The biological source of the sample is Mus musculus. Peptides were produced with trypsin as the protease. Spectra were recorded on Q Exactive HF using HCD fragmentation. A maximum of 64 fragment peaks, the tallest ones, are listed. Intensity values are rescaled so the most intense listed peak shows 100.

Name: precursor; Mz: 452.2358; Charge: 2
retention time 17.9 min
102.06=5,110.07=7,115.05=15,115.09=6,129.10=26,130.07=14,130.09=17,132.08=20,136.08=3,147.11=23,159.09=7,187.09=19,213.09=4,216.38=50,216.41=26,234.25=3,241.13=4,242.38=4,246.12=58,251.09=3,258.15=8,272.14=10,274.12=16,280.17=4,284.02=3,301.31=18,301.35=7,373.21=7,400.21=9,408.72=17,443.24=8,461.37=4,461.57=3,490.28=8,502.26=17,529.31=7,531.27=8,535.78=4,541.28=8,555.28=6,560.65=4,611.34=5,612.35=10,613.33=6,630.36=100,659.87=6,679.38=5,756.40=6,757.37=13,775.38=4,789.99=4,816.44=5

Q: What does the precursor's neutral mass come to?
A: 902.457 Da, the result of (m/z minus 1.00728) times 2.

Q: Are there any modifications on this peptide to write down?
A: Nope.

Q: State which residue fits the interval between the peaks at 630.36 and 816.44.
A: The observed gap, 186.08, agrees with the residue mass of tryptophan (W), 186.08.

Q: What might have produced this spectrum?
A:
1. SWTRPEK: 99%

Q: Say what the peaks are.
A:
m/z 102.06: immonium E
m/z 129.10: y1-H2O
m/z 130.09: y1-NH3
m/z 147.11: y1
m/z 159.09: immonium W
m/z 246.12: a2
m/z 258.15: int TR
m/z 274.12: b2
m/z 373.21: y3
m/z 400.21: y6-NH3(2+)
m/z 408.72: y6(2+)
m/z 443.24: p-H2O(2+)
m/z 529.31: y4
m/z 531.27: b4
m/z 541.28: int WTRP
m/z 612.35: y5-H2O
m/z 613.33: y5-NH3
m/z 630.36: y5
m/z 757.37: b6
m/z 816.44: y6

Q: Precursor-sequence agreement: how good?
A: -4.4 ppm, based on a calculated m/z of 452.2378.

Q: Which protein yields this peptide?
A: Ncam gene exon (pi) for neural cell adhesion molecule (NCAM) (Q6LBT3), residues 2 to 8; it is shared, with other genes numbering 1.

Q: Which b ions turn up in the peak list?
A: b2, b4 and b6.